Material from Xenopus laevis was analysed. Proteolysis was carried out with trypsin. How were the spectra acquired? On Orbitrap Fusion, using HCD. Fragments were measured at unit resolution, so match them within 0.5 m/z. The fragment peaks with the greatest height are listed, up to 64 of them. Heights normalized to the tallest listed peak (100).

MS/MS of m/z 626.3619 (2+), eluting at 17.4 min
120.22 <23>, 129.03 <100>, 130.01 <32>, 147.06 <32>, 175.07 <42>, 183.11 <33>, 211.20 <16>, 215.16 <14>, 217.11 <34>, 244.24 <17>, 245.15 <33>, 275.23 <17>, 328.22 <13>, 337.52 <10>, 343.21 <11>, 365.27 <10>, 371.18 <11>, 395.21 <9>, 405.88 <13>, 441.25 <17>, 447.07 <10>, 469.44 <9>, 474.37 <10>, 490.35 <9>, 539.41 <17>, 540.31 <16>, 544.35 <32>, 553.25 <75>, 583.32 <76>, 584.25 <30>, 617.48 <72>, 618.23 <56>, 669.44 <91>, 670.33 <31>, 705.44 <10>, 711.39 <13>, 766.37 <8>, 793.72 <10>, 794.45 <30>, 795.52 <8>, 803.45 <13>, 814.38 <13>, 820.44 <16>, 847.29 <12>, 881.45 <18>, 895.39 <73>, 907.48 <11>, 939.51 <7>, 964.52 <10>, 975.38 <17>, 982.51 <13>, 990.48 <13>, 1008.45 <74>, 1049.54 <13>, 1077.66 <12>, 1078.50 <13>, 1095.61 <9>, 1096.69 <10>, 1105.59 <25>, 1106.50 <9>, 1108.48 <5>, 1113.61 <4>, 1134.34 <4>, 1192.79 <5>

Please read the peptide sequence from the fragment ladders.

The precursor appears at m/z 626.3619 with charge 2+; its neutral mass is 1250.709 Da.

The y-ion series, read from the C-terminus, with a start of 19.018 (water plus a proton):
y1 175.07: +156.05 = R
y? 669.44: +494.37 = a stretch of undetermined residues
y? 881.45: +212.01 = a gap, perhaps D + P, or L/I + V
y? 982.51: +101.06 = T
y? 1095.61: +113.10 = L/I
Last y ion to MH+: 156.11 = R

In the b series, reading runs from the N-terminus and begins at a proton (1.007):
b? 371.18: +370.17 = a stretch of undetermined residues
b? 583.32: +212.14 = a gap, perhaps D + P, or L/I + V
b? 711.39: +128.07 = K/Q
b? 907.48: +196.09 = a gap, perhaps P + V
b? 964.52: +57.04 = G
b? 1077.66: +113.14 = L/I
Last b -> MH+ - H2O (whole peptide): 156.05 = R

So far the sequence reads RLT<212.14>(K/Q)<196.09>GLR, with masses in place of the unread parts. L = Leu or Ile.

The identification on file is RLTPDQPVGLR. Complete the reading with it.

212.14: PD, 212.080 by calculation
196.09: PV, 196.121 by calculation
Total: 1250.710 Da calculated, 1250.709 Da from the precursor.

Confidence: 99%
Annotation: 129.03 is a(1); 175.07 is y(1); 328.22 is y(3)-NH3; 343.21 is a(3); 371.18 is b(3); 441.25 is y(8)++; 539.41 is b(10)++ or y(10)-H2O++; 583.32 is b(5); 584.25 is b(5) iso1; 617.48 is p-H2O++; 669.44 is y(6); 670.33 is y(6) iso1; 711.39 is b(6); 766.37 is y(7)-H2O; 881.45 is y(8); 907.48 is b(8); 964.52 is b(9); 982.51 is y(9); 1077.66 is b(10); 1078.50 is y(10)-NH3; 1095.61 is y(10)